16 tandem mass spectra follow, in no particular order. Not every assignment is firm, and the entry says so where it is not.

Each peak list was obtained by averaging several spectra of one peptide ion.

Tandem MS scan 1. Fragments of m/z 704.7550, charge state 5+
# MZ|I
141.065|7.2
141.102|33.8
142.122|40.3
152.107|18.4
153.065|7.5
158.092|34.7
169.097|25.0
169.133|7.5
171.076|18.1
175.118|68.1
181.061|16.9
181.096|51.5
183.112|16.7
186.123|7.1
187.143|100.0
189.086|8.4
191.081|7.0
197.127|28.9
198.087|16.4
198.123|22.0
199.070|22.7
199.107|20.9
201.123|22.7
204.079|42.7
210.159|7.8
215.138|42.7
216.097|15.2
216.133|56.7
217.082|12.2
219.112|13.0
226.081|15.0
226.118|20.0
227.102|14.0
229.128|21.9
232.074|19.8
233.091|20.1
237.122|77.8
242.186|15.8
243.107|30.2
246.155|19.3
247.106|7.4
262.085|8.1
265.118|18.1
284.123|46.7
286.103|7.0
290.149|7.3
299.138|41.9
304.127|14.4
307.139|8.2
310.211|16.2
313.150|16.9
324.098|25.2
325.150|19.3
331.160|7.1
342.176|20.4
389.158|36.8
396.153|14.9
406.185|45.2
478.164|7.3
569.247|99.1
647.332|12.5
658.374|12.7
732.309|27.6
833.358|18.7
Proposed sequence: LTISKDTSKNQVVLKVTNM(ox)DPADTATYYC(cam)AR - fairly confident; alternatively LTISKDTSKNQVVLKVTNMDP(ox)ADTATYYC(cam)AR - doubtful
The site of the modification is ambiguous.
Matched peaks for the first candidate:
187.143: a2
569.247: y4
175.118: y1
284.123: int(DPA)
406.185: y3
215.138: b2
389.158: y3-NH3
158.092: y1-NH3
197.127: b2-H2O
732.309: y5
229.128: y2-NH3
342.176: int(NQV)
246.155: y2
833.358: y6
313.150: int(SKD-H2O)
310.211: b3-H2O
658.374: b6
478.164: int(TNM(ox)D)
331.160: int(SKD)

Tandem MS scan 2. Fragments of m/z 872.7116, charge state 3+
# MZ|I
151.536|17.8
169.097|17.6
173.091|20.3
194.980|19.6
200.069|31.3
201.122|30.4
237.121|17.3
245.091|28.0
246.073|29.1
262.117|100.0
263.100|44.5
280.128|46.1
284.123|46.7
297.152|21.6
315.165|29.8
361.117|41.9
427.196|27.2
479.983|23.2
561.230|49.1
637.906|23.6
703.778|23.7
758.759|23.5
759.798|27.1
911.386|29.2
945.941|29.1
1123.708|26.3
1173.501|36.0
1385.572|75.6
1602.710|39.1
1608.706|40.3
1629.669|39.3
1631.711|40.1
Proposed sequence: VTNMDPADTATYYC(cam)ARDMIFNF - fairly confident
Matched peaks:
262.117: y2-H2O
561.230: b5
284.123: int(DPA)
280.128: y2
263.100: y2-NH3
361.117: int(NMD)
201.122: b2
315.165: b3
427.196: y3
297.152: b3-H2O

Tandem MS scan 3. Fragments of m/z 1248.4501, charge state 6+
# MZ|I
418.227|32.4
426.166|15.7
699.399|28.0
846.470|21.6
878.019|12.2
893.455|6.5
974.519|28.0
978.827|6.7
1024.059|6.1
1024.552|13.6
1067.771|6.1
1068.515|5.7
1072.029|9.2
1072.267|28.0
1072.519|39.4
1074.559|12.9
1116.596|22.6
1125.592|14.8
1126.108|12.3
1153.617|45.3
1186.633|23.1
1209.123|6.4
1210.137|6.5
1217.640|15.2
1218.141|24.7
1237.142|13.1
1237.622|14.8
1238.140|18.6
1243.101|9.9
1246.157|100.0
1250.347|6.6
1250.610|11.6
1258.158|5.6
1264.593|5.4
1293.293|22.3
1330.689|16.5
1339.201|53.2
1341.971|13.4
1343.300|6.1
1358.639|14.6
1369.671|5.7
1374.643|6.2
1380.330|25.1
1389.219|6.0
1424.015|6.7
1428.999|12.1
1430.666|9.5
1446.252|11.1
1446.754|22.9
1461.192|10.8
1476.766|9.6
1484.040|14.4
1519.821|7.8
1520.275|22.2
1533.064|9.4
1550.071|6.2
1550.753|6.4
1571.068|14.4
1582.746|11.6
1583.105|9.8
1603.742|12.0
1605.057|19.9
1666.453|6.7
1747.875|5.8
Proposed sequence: LTISKDTSKNQVVLKVTNM(ox)DPADTATYYC(cam)ARDM(ox)IFNFYFDVWGQGTTVTVSSASTKGPSVFPLAPSSK - leaning; alternatively LTISKDTSKNQVVLKVTNM(ox)DPADTATYYC(cam)ARDMIFNFYFDVW(ox)GQGTTVTVSSASTKGPSVFPLAPSSK - doubtful
The site of the modification is ambiguous.
Matched peaks for the first candidate:
1246.157: y26++
1339.201: y27++
1153.617: y24++
418.227: y4
974.519: b9
699.399: y7
1218.141: y25++ M+1
1186.633: y12
1446.754: y29++ M+1
1116.596: b20++
846.470: b8
1238.140: y26-NH3++ M+1
1330.689: y27-NH3++
426.166: int(YFD)
1217.640: y25++
1237.622: y26-NH3++
1024.552: y21++ M+1
1341.971: b35+++
1237.142: y26-H2O++
1074.559: y22++
878.019: b16++
1428.999: b37+++
1603.742: b41+++
1446.252: y29++
1519.821: y30++
1209.123: y25-NH3++
1024.059: y21++
1747.875: y18
1258.158: b23++

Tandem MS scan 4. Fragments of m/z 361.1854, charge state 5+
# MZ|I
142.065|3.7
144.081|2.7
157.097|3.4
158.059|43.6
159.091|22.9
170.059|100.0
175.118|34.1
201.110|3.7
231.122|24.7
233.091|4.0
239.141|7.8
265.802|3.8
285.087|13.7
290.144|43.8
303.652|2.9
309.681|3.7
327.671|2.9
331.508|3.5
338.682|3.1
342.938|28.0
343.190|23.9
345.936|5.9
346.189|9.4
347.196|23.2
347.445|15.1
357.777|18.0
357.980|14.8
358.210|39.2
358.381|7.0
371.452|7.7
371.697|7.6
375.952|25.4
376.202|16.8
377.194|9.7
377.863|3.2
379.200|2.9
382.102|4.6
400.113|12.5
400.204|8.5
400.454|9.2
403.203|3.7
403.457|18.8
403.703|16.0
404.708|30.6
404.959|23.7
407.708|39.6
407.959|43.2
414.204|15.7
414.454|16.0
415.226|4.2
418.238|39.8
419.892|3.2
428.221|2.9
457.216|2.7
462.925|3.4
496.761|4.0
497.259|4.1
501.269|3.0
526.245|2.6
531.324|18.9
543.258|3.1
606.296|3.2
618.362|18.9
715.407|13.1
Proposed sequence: WDDKKHYNPSLKDR - confident
Matched peaks:
290.144: y2
418.238: y3
358.210: y6++
175.118: y1
159.091: imm. W
531.324: y4
618.362: y5
357.777: precursor-NH3^5
357.980: precursor-NH3^5 M+1
715.407: y6
377.194: y9+++
239.141: y6+++
415.226: y7++
497.259: y8++ M+1
496.761: y8++
309.681: y5++
201.110: y3-NH3++
331.508: y8+++
419.892: y10+++
543.258: b13+++

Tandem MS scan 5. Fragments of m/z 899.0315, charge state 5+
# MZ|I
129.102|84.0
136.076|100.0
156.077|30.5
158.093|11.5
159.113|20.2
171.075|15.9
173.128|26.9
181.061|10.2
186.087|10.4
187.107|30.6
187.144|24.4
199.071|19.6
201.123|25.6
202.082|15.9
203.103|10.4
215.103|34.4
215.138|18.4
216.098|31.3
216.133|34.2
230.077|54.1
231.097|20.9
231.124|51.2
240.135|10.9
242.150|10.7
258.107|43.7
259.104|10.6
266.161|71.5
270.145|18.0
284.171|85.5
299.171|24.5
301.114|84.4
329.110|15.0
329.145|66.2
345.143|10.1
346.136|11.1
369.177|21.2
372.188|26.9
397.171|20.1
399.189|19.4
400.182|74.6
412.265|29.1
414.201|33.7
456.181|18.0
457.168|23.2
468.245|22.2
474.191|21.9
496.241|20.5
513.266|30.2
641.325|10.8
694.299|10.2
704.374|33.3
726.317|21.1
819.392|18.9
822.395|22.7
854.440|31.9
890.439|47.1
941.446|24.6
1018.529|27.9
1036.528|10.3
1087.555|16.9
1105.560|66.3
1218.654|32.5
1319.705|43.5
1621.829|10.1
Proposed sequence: VDNALQSGNSQESVTEQDSKDSTYSLSSTLTLSKADYEKHK - fairly confident
Matched peaks:
136.076: imm. Y
284.171: y2
301.114: int(DNA)
129.102: y1-H2O
400.182: b4
266.161: y2-H2O
1105.560: y9
329.145: b3
230.077: int(DN)
890.439: y7
258.107: int(QE)
1319.705: y11
215.103: b2
216.133: int(SK)
414.201: int(DNAL)
704.374: y5
1218.654: y10
854.440: y15++
216.098: int(QS)
187.107: a2
513.266: b5
412.265: y3
1018.529: y8
173.128: int(VT-CO)
372.188: a4
201.123: int(VT)
299.171: int(NAL)
187.144: int(TL-CO)
231.097: int(TE)
496.241: b5-NH3
819.392: y6
215.138: int(TL)
1087.555: y9-H2O
202.082: int(NS)
158.093: int(NA-CO)
346.136: int(SGNS)
641.325: b6
242.150: int(LQ)
259.104: int(SGN)
186.087: int(NA)
203.103: int(TE-CO)
345.143: int(SQE)

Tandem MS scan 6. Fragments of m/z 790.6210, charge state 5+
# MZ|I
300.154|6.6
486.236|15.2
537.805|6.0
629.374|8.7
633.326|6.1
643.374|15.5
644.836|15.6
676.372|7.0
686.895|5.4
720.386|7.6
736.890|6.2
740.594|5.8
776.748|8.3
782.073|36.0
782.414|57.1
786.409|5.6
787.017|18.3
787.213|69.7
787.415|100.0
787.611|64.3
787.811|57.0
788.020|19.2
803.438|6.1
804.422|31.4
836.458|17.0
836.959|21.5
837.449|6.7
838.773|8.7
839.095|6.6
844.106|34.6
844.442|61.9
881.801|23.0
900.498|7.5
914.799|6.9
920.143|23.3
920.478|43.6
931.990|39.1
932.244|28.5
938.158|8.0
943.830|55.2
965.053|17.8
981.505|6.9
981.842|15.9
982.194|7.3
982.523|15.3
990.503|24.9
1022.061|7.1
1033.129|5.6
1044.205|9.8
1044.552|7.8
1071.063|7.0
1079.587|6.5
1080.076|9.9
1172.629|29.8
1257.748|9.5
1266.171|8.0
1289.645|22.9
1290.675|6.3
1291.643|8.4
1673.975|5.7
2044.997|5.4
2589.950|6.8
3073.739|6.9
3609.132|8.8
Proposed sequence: QPPGKALEWLADIWWDDKKHYNPSLKDRLTISK - fairly confident
Matched peaks:
787.415: precursor-NH3^5 M+1
787.213: precursor-NH3^5
787.611: precursor-NH3^5 M+2
844.442: y20+++ M+1
782.414: y19+++ M+1
787.811: precursor-NH3^5 M+3
943.830: y23+++
920.478: y22+++ M+1
782.073: y19+++
844.106: y20+++
804.422: b8-NH3
1172.629: y19++
990.503: b9-NH3
920.143: y22+++
881.801: y21+++
1289.645: b21++
836.959: y14++ M+1
787.017: precursor-H2O^5
836.458: y14++
981.842: y24+++ M+1
644.836: b12-H2O++
643.374: y16+++
486.236: int(WLAD)
1080.076: y18++ M+1
1257.748: y11
629.374: y11++
900.498: y15++
1022.061: y17++
1071.063: y18-NH3++
981.505: y24+++
837.449: y14++ M+2
300.154: int(LAD)
1079.587: y18++
803.438: b14++

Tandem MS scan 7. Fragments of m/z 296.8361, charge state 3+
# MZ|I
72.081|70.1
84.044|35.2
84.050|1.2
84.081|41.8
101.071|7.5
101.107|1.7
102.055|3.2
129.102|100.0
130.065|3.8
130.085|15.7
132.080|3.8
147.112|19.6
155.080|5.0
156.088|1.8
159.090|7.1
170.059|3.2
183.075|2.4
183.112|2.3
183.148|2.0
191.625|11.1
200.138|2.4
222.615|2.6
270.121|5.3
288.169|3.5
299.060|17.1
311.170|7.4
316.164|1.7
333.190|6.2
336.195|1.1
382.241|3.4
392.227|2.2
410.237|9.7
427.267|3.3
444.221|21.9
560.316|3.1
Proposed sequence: EAKVQWK - confident
Matched peaks:
129.102: y1-H2O
72.081: imm. V
84.081: imm. K-NH3
84.044: imm. E-H2O
444.221: y3-NH3
147.112: y1
130.085: y1-NH3
410.237: b4-H2O
101.071: imm. Q
311.170: b3-H2O
159.090: imm. W
333.190: y2
427.267: int(AKVQ)
102.055: a1
560.316: y4
222.615: y3-NH3++
183.075: b2-H2O
200.138: int(AK)
156.088: b3-H2O++
316.164: y2-NH3
101.107: imm. K
336.195: y5-NH3++

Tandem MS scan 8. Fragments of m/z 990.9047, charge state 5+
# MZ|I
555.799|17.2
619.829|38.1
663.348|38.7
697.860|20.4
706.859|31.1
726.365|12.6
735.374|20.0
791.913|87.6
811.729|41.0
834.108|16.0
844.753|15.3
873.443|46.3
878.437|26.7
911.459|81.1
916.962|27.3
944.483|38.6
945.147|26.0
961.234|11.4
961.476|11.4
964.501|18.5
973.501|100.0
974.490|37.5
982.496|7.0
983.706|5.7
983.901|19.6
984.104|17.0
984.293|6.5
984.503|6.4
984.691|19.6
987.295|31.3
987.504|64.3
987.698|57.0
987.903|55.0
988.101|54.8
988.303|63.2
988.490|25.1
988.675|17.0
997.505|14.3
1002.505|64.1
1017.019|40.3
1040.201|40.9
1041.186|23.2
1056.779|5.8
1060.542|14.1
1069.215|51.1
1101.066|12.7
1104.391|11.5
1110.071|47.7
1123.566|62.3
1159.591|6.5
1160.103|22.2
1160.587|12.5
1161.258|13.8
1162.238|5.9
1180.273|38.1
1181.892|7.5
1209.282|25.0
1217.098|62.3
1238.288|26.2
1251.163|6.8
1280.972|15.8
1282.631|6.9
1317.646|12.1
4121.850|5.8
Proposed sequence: TSGVHTFPAVLQSSGLYSLSSVVTVPSSSLGTQTYIC(cam)NVNHKPSNTK - fairly confident
Matched peaks:
973.501: b19++
791.913: b16++
911.459: y25+++
987.504: precursor-NH3^5
1002.505: y28+++
1123.566: y31+++
1217.098: y22++
987.698: precursor-NH3^5 M+1
987.903: precursor-NH3^5 M+2
988.101: precursor-NH3^5 M+3
1069.215: y30+++
1110.071: b22++
873.443: b17++
811.729: y22+++
1040.201: y29+++
1017.019: b20++
663.348: b13++
944.483: y26+++
1180.273: y33+++
619.829: b12++
987.295: precursor-H2O^5
706.859: b14++
916.962: b18++
878.437: y24+++
1238.288: y35+++
1209.282: y34+++
697.860: b14-H2O++
735.374: b15++
964.501: b19-H2O++
555.799: b11++
1280.972: y36+++
844.753: y23+++
997.505: b10
1060.542: b21++
1161.258: y32+++
1101.066: b22-H2O++
726.365: b15-H2O++
1251.163: b25-NH3++
1159.591: b23++

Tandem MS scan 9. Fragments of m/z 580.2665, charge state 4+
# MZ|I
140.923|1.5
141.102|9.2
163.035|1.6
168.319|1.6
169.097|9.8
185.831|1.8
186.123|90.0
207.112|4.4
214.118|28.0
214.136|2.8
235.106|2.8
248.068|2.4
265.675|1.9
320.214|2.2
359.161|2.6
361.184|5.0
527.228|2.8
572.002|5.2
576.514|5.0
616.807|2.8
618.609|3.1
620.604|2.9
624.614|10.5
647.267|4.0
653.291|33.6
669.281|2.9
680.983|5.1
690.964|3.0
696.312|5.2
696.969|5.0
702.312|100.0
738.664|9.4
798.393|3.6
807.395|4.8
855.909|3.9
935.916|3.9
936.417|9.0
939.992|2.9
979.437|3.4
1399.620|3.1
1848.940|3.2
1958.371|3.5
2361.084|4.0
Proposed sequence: NVFSC(cam)SVM(ox)HEALHNHYTQK - tentative; alternatively NVFSC(cam)SVMH(ox)EALHNHYTQK - doubtful; alternatively NVFSC(cam)SVMHEALH(ox)NHYTQK - doubtful; alternatively NVFSC(cam)SVMHEALHNH(ox)YTQK - doubtful
The site of the modification is ambiguous.
Matched peaks for the first candidate:
702.312: y17+++
186.123: a2
653.291: y16+++
214.118: b2
696.312: b12++
361.184: b3
207.112: int(FS-CO)
855.909: y14++
935.916: y15++
979.437: y16++
235.106: int(FS)
248.068: int(SC(cam))

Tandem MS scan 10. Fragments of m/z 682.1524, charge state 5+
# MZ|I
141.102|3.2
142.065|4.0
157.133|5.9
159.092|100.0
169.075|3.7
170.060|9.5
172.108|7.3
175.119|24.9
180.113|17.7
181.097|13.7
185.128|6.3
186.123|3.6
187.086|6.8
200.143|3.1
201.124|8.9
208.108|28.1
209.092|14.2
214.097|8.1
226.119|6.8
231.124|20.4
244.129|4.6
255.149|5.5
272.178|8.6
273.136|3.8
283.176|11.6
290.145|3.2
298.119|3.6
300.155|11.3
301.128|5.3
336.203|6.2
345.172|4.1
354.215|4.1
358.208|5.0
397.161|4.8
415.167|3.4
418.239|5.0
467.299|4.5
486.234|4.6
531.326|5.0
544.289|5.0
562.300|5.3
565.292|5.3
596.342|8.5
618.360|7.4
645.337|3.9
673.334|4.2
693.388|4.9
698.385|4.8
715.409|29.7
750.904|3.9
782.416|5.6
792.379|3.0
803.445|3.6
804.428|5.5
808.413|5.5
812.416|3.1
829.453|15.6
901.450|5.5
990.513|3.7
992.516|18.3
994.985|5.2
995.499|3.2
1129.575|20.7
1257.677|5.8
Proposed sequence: QPPGKALEWLADIWWDDKKHYNPSLKDR - confident
Matched peaks:
159.092: imm. W
715.409: y6
208.108: b2-H2O
175.119: y1
1129.575: y9
992.516: y8
829.453: y7
209.092: b2-NH3
283.176: int(PGK)
300.155: int(LAD)
201.124: int(SL)
596.342: int(PGKALE)
618.360: y5
226.119: b2
185.128: int(AL)
157.133: int(AL-CO)
1257.677: y10
808.413: y13++
901.450: y14++
804.428: b8-NH3
565.292: y9++
562.300: b6-NH3
301.128: int(HY)
358.208: y6++
531.326: y4
418.239: y3
693.388: y11++
698.385: y6-NH3
244.129: int(DK)
486.234: int(WLAD)
467.299: int(PGKAL)
354.215: int(PGKA)
645.337: b12-NH3++
750.904: y12++
273.136: int(HY-CO)
990.513: b9-NH3
186.123: int(GK)
415.167: int(HYN)
290.145: y2
200.143: int(KA)

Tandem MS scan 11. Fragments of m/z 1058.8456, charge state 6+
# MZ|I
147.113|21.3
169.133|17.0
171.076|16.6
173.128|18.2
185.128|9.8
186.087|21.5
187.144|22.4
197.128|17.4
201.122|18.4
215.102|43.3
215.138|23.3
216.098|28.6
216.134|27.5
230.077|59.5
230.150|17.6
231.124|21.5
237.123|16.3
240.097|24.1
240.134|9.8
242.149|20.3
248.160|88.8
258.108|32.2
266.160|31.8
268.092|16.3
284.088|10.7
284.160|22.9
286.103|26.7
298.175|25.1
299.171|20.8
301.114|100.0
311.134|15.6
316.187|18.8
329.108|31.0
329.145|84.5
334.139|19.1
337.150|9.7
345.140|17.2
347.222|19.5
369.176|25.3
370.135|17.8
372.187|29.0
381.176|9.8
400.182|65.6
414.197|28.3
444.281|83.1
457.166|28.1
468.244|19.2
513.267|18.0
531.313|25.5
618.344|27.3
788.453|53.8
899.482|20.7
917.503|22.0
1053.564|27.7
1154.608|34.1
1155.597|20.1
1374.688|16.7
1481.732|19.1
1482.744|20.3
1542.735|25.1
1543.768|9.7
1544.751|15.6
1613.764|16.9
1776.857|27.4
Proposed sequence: VDNALQSGNSQESVTEQDSKDSTYSLSSTLTLSKADYEKHKVYAC(cam)EVTHQGLSSPVTK - fairly confident
Matched peaks:
301.114: int(DNA)
248.160: y2
329.145: b3
444.281: y4
400.182: b4
230.077: int(DN)
788.453: y8
215.102: b2
1154.608: y11
258.108: int(QE)
266.160: y5++
372.187: a4
216.098: int(QS)
414.197: int(DNAL)
1053.564: y10
216.134: int(SK)
1776.857: y16
618.344: y6
531.313: y5
298.175: int(PVT)
240.097: int(QE-H2O)
215.138: int(TL)
284.160: int(SPV)
187.144: int(TL-CO)
186.087: int(NA)
147.113: y1
299.171: int(NAL)
899.482: y9-NH3
1482.744: y40+++
242.149: int(LQ)
1155.597: y11 M+1
1481.732: y26++
316.187: int(TLT)
201.122: int(VT)
173.128: int(VT-CO)
513.267: b5
230.150: y2-H2O
197.128: int(PV)
345.140: int(SQE)
169.133: int(PV-CO)
311.134: b3-H2O
185.128: int(AL)

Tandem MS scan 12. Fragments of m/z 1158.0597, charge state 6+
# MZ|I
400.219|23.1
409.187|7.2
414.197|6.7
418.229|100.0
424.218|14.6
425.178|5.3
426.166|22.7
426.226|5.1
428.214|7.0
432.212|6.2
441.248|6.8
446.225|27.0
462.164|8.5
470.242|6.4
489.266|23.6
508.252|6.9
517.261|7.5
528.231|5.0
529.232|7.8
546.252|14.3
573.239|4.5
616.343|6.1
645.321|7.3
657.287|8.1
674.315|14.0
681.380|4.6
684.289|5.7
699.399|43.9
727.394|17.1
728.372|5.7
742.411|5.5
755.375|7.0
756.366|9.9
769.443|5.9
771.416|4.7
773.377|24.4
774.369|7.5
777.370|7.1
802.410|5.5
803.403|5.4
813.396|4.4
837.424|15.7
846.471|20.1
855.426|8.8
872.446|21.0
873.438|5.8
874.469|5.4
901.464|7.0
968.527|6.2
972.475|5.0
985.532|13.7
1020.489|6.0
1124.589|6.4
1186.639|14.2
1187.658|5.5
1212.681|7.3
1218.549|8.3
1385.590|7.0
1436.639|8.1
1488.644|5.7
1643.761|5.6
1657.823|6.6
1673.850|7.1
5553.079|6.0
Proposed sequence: DTSKNQVVLKVTNMDPADTATYYC(cam)ARDM(ox)IFNFYFDVW(ox)GQGTTVTVSSASTKGPSVFPLAPSSK - leaning; alternatively DTSKNQVVLKVTNMDP(ox)ADTATYYC(cam)ARDM(ox)IFNFYFDVWGQGTTVTVSSASTKGPSVFPLAPSSK - doubtful; alternatively DTSKNQVVLKVTNMDP(ox)ADTATYYC(cam)ARDMIFNFYFDVW(ox)GQGTTVTVSSASTKGPSVFPLAPSSK - doubtful
The site of the modification is ambiguous.
Matched peaks for the first candidate:
418.229: y4
699.399: y7
773.377: b7
489.266: y5
400.219: y4-H2O
426.166: int(YFD)
872.446: b8
846.471: y8
837.424: b15++
546.252: b5
1186.639: y12
674.315: b6
985.532: b9
756.366: b7-NH3
855.426: b8-NH3
462.164: int(TNMD)
657.287: b6-NH3
529.232: b5-NH3
774.369: b7 M+1
1212.681: b11
409.187: int(FNF)
1673.850: b15
755.375: b7-H2O
428.214: b8-NH3++
441.248: int(NQVV)
414.197: b4-H2O
432.212: b4
968.527: b9-NH3
616.343: y19+++
1020.489: b19-H2O++
873.438: b8 M+1
1187.658: y12 M+1
874.469: y18++
425.178: int(NFY)
528.231: b5-H2O
771.416: b14-NH3++
681.380: y7-H2O
573.239: int(FYFD)

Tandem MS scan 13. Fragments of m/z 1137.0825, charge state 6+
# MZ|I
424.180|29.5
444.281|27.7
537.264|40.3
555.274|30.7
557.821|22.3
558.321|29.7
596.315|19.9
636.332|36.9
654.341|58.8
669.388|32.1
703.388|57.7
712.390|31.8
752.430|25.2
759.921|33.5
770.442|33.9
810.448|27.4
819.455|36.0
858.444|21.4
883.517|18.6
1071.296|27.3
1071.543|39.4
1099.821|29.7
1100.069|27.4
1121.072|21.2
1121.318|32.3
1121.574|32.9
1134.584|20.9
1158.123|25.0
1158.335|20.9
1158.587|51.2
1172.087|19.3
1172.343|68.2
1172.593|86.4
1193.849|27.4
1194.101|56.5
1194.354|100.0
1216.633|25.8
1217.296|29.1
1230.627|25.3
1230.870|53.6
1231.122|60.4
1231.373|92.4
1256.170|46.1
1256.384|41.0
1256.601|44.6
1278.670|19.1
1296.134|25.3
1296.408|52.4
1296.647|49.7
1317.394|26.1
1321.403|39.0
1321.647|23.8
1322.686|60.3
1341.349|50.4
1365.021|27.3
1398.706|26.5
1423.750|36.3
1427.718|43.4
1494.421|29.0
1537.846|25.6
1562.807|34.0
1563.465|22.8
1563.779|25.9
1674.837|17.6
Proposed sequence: ESGPALVKPTQTLTLTC(cam)TFSGFSLSTAGMSVGWIRQPPGKALEWLADIWWDDKKHYNPSLK - fairly confident
Matched peaks:
654.341: b7
1341.349: y34+++
1427.718: y37+++
537.264: b6-H2O
636.332: b7-H2O
1423.750: b14
819.455: b16++
759.921: b15-H2O++
712.390: b14++
555.274: b6
558.321: y5
424.180: b5-H2O
1494.421: y39+++
444.281: y4
810.448: b16-H2O++
1365.021: y35+++
1398.706: b27++
1563.779: b44+++
1216.633: y30+++
557.821: y9++
858.444: y7
596.315: b12-H2O++
1278.670: y32+++

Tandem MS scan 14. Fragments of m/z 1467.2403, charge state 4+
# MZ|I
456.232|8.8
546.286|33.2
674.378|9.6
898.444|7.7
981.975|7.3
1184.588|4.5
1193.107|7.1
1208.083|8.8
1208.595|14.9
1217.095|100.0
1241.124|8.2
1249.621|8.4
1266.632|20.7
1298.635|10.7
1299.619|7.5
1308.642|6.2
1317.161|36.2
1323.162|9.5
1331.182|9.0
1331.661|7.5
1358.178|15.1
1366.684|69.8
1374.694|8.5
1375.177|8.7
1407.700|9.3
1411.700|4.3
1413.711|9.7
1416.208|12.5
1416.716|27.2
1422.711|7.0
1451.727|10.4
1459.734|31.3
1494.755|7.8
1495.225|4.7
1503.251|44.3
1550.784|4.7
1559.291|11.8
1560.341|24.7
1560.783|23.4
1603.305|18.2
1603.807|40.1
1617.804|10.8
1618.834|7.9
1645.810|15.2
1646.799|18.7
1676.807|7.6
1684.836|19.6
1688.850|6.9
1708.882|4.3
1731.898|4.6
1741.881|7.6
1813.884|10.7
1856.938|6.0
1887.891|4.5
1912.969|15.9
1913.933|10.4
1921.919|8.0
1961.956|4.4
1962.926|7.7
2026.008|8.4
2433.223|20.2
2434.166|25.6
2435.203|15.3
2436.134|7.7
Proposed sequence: TVSWNSGALTSGVHTFPAVLQSSGLYSLSSVVTVPSSSLGTQTYIC(cam)NVNHKPSNTK - fairly confident
Matched peaks:
1217.095: y22++
1366.684: y25++
1503.251: y28++
1603.807: y30++ M+1
1317.161: y24++
546.286: y5
1459.734: y27++
1416.716: y26++ M+1
1266.632: y23++
2433.223: y22
1684.836: y31++
1646.799: b16 M+1
1603.305: y30++
1912.969: b19
1645.810: b16
1358.178: y25-NH3++
1208.595: y22-NH3++
1416.208: y26++
1559.291: b31-NH3++
1617.804: a16
1813.884: b18
1298.635: y11
674.378: y6
1407.700: y40+++
1331.182: b26++
456.232: b4-H2O
1208.083: y22-H2O++
1375.177: b27++ M+1
1374.694: b27++
1249.621: b25++
2026.008: b20
1241.124: b25-NH3++
1618.834: a16 M+1
1494.755: y28-NH3++
898.444: b9-H2O
1299.619: y11 M+1
1331.661: b26++ M+1
1193.107: b24++
1422.711: b28-NH3++
1308.642: y24-NH3++
1856.938: y35++
1550.784: y29-H2O++
1184.588: b24-NH3++
1887.891: y16-NH3
1961.956: y17
1411.700: y12
1708.882: b34-NH3++

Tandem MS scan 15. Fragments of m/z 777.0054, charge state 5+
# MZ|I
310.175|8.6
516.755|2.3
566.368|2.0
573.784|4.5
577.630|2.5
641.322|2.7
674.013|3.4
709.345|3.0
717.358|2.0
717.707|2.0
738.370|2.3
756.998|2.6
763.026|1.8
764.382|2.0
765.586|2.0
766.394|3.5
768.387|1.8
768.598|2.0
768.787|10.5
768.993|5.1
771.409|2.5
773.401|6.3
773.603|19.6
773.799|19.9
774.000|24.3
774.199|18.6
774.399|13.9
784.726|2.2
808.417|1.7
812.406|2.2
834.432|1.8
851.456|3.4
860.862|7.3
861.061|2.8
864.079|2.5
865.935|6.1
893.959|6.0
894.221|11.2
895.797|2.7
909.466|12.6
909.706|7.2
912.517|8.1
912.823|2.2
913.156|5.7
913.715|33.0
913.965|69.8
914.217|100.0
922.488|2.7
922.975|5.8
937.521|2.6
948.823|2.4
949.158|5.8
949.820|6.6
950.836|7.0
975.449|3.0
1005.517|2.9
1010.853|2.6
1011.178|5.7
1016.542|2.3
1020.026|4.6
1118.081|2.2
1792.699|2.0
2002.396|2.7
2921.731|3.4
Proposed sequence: TKPREEQYNSTYRVVSVLTVLHQDWLNGKEYK - fairly confident
Matched peaks:
913.965: y15-NH3++
774.000: precursor-NH3^5 M+2
773.799: precursor-NH3^5 M+1
773.603: precursor-NH3^5
774.199: precursor-NH3^5 M+3
310.175: y2
773.401: precursor-H2O^5
865.935: y14++
922.975: y15++ M+1
949.158: b24+++ M+1
1011.178: b25+++ M+1
573.784: b9++
851.456: y7
709.345: y11++
922.488: y15++
1010.853: b25+++
577.630: y14+++
948.823: b24+++
516.755: b8++
738.370: y6
1118.081: b19-NH3++
717.707: b18+++
834.432: y7-NH3

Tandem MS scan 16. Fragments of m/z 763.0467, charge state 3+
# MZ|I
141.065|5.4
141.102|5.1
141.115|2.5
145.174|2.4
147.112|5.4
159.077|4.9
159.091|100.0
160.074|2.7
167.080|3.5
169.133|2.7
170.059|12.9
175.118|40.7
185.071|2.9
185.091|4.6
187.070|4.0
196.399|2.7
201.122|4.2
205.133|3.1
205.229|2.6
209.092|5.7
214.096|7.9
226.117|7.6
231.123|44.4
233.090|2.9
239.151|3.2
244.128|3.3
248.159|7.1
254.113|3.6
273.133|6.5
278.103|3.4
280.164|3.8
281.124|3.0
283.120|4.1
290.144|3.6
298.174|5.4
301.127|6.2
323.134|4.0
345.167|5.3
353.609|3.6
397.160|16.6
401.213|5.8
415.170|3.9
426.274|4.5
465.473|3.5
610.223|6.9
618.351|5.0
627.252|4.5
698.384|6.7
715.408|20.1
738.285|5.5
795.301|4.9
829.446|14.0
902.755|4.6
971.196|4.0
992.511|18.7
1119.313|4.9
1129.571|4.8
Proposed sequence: ADIWWDDKKHYNPSLKDR - fairly confident
Matched peaks:
159.091: imm. W
175.118: y1
715.408: y6
992.511: y8
829.446: y7
698.384: y6-NH3
273.133: int(HY-CO)
301.127: int(HY)
401.213: y3-NH3
298.174: int(PSL)
618.351: y5
159.077: a2
1129.571: y9
185.091: int(PS)
426.274: int(PSLK)
201.122: int(SL)
187.070: b2
415.170: int(HYN)
280.164: int(PSL-H2O)
290.144: y2
167.080: int(PS-H2O)
244.128: int(DK)

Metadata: Fragment ions were generated by HCD.